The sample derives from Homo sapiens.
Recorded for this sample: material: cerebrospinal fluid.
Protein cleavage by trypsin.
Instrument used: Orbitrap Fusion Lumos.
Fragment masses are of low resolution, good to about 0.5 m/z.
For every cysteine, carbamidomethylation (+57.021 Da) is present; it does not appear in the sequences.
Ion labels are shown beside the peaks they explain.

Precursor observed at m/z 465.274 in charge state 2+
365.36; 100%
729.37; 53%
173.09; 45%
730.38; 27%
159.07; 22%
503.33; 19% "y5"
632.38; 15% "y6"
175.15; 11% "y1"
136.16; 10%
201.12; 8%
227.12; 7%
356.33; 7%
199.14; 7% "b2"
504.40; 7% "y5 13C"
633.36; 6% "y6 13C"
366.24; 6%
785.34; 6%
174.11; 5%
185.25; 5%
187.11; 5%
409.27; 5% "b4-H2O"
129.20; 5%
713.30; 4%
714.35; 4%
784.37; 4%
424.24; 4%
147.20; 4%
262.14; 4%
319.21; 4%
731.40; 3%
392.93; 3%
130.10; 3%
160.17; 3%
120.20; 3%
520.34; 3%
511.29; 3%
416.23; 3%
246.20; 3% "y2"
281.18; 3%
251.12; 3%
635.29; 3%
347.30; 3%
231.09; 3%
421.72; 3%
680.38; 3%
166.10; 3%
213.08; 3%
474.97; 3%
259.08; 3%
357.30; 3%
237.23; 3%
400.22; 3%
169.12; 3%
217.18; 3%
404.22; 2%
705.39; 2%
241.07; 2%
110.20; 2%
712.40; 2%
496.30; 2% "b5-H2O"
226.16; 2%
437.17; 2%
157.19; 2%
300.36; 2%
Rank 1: VVVESIGAR
Reliability: high
Mods: none
Bond coverage: 5 of 8
Order not fixed by the main ion series: S5-G7